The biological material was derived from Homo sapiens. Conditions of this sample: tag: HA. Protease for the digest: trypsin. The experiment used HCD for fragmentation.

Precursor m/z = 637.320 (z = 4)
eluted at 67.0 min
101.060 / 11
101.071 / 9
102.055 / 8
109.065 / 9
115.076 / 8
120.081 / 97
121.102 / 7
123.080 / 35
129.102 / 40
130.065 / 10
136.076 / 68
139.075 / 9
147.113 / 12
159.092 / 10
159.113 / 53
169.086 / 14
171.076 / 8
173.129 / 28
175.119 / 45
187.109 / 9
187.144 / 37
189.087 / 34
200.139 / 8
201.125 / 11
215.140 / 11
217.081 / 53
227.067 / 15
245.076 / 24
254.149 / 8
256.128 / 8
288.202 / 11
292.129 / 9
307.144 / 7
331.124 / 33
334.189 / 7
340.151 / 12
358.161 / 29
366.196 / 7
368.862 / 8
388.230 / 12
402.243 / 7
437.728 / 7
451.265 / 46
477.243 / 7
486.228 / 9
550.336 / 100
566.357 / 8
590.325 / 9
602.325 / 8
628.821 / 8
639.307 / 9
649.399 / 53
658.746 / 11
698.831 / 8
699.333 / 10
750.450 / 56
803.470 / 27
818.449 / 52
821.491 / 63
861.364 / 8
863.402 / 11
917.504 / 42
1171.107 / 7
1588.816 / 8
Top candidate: SENLGQGDKPDYFSSVATVVYLR via the M+1 peak [0.85]
Calculated monoisotopic mass: 2544.2496 Da
Cleavages seen: 9 of 22
From protein: Replication protein A 70 kDa DNA-binding subunit (RPA1, P27694)
Observed mass: 2545.251 Da (M+1 peak)
Identified fragments:
mz,ion
175.119,y1
288.202,y2
451.265,y3
550.336,y4
649.399,y5
750.450,y6
821.491,y7
217.081,b2
331.124,b3
803.470,y7-18
402.243,y7-18^2
189.087,a2
159.113,internal SV-28
173.129,internal TV-28
187.109,internal SV
201.125,internal TV
101.071,Q immonium
102.055,E immonium
120.081,F immonium
136.076,Y immonium